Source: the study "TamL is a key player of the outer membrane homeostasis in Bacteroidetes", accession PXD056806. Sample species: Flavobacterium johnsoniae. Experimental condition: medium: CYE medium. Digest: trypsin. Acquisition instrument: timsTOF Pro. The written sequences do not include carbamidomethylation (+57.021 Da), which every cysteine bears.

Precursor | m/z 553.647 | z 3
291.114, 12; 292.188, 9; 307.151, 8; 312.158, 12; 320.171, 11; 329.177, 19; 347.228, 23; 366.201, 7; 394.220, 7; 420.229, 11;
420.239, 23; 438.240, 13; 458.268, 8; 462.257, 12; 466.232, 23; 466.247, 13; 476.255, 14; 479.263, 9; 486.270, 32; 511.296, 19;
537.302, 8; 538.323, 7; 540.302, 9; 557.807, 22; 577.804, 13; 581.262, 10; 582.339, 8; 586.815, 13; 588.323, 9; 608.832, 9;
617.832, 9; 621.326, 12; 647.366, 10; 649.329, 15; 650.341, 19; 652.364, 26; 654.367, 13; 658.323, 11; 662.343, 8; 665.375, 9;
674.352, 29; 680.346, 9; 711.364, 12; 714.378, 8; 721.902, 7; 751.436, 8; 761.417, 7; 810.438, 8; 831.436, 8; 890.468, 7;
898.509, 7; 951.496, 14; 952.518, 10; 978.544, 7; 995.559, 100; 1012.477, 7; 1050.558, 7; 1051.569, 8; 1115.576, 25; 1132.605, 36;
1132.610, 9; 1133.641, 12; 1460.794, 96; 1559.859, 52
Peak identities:
  347.228 y3 +LSK
  652.364 y6 +AAY
  751.436 y7 +V
  898.509 y8 +F
  995.559 y9 +P
  1132.610 y10 +H
  674.352 y12^2 +NT
  1460.794 y13 +L
  1559.859 y14 +V
  761.417 b7
  978.544 y9-NH3
  1115.576 y10-NH3
  557.807 y10-H2O^2
  608.832 y11-NH3^2
  721.902 y13-H2O^2
  486.270 internal PFVAA
  649.329 internal PFVAAY
Rank 1: VVLNTHPFVAAYLSK [very high, 99%]
Modifications: none; Bond coverage: 9 of 14; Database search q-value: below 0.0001; Precursor neutral mass: 1657.919 Da; Residues whose order the peaks leave open: N4-T5, A10-Y12, L13-K15